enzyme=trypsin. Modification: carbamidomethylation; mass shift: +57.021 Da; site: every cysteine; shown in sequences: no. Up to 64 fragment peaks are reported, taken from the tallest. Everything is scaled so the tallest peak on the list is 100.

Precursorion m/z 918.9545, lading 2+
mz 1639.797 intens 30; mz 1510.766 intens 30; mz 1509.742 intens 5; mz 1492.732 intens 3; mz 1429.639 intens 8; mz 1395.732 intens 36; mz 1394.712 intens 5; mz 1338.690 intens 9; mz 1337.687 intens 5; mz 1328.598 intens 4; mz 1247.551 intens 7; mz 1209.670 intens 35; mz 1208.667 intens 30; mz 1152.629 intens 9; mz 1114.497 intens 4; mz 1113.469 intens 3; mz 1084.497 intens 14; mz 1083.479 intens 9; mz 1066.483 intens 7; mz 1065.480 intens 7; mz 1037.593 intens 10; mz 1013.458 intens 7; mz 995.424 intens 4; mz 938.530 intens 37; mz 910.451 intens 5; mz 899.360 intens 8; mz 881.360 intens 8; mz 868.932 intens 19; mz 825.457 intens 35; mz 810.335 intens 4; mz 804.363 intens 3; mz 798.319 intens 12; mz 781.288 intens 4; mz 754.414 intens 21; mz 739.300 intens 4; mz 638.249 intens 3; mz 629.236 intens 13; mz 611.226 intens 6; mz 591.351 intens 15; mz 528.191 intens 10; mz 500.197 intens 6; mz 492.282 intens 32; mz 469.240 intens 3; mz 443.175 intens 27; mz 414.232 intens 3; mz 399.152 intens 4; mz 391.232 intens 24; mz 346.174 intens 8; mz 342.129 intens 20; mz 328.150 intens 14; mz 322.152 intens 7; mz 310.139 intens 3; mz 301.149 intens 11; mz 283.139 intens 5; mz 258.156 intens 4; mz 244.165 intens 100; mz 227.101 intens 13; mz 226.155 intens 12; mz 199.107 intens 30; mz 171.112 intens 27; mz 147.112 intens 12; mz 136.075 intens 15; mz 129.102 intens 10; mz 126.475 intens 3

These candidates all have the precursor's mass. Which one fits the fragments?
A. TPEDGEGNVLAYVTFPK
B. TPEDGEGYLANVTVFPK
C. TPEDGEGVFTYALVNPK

A, TPEDGEGNVLAYVTFPK. The b and y ion matches total 20 for A, 13 for B and 11 for C.

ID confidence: near certain
Matched peaks: y1 147.11, y2 244.17, y3 391.23, y4 492.28, y5 591.35, y6 754.41, y7 825.46, y8 938.53, y9 1037.59, y11 1208.67, y12 1337.69, y13 1394.71, y14 1509.74, b2 199.11, b3 328.15, b4 443.18, b5 500.20, b6 629.24, b9 899.36, b11 1083.48, y1-18 129.10, y2-18 226.16, y14-17 1492.73, b3-18 310.14, b6-18 611.23, b9-18 881.36, b10-17 995.42, b11-18 1065.48, b11-17 1066.48, b13-17 1328.60, b14-17 1429.64, a2 171.11, precursor-17^2+ 910.45, internal-PE 227.10, internal-PED 342.13, internal-TFP 346.17, internal-PEDG 399.15, internal-PEDGE 528.19, imm Y 136.08, y11 M+1 1209.67